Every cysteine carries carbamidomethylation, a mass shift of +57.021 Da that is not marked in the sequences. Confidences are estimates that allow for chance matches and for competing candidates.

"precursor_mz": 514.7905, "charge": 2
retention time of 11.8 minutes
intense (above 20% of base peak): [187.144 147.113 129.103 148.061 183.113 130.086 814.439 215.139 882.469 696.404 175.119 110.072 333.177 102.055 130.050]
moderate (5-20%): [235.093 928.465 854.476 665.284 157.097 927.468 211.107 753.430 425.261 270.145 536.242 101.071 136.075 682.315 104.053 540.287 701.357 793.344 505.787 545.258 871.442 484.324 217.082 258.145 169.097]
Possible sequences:
1) TLIRPDGEK (99%)
Modified residues: none | Molecular formula: C44H77N13O15 | Calculated mass: 1027.5662 Da | Precursor error: +0.2 ppm | Share of listed intensity explained: 57% | Protein match: Large ribosomal subunit protein uL23 (RPL23A, P62750) | Position in protein: 126-134 | Protein's organism: Homo sapiens | Measured neutral mass: 1027.566 Da | Termini: one end was not made by the enzyme
Peak identities:
102.055,immonium E
129.103,y1-H2O
130.086,y1-NH3
147.113,y1
187.144,a2
215.139,b2
258.145,y2-H2O
333.177,y3
484.324,b4
505.787,parent-H2O++
545.258,y5
696.404,b6
701.357,y6
753.430,b7
814.439,y7
854.476,a8
882.469,b8

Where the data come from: Source species: Homo sapiens. The sample: strain: HCT116 (prey membrane proteins); material: streptavidin pull-down eluate; genotype: radD deletion F. nucleatum bait; treatment: bait: biotinylated F. nucleatum membrane proteins. Peptides were generated by digestion with trypsin. The spectra come from Q Exactive HF, and fragmentation was by HCD.